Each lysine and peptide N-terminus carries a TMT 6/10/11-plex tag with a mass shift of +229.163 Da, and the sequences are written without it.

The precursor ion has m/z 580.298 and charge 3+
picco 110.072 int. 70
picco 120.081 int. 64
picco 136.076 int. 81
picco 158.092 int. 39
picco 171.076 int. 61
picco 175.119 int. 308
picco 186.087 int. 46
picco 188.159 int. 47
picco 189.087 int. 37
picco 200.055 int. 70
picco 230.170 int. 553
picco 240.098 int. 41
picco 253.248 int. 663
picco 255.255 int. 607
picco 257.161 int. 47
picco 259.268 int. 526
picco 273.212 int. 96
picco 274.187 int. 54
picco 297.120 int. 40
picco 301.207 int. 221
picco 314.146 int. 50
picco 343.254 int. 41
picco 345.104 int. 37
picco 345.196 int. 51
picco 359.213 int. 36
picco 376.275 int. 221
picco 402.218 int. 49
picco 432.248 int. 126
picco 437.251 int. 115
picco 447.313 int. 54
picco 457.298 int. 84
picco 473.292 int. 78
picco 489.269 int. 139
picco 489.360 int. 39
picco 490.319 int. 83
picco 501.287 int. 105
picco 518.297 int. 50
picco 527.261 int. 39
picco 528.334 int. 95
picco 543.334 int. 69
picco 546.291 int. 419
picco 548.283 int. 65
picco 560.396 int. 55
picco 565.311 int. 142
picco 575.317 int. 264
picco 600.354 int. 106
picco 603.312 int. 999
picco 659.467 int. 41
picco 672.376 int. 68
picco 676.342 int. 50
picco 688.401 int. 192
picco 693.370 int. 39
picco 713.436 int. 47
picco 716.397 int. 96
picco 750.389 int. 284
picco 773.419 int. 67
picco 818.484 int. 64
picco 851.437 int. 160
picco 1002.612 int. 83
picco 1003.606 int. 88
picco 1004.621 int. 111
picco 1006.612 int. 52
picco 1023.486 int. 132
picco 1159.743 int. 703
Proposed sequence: AMGGGIGN[Deamidated]TGQQYVR
Match confidence: 99%
Not ruled out: n/a
Modifications: deamidation on N8 | Monoisotopic mass: 1737.8671 Da | Species: Pisum sativum | Stretches of unproven order: none
Fragment assignments: 136.08 [imm Y] | 158.09 [y1-NH3] | 175.12 [y1] | 230.17 [cleaved tag] | 257.16 [y2-NH3] | 273.21 [a1] | 274.19 [y2] | 301.21 [b1] | 314.15 [int GQQ] | 432.25 [b2] | 437.25 [y3] | 489.27 [b3] | 518.30 [a4] | 546.29 [b4] | 548.28 [y4-NH3] | 565.31 [y4] | 575.32 [a5] | 603.31 [b5] | 676.34 [y5-NH3] | 688.40 [a6] | 693.37 [y5] | 716.40 [b6] | 750.39 [y6] | 773.42 [b7] | 851.44 [y7] | 1023.49 [y9]

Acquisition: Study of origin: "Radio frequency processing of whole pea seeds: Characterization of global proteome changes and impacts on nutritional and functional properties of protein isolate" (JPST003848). The sample was prepared from Lathyrus oleraceus subsp. oleraceus. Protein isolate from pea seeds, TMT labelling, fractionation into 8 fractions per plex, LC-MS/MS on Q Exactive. Recorded for this sample: material: seed protein isolate. Protease used: trypsin. What were the spectra measured on? Q Exactive.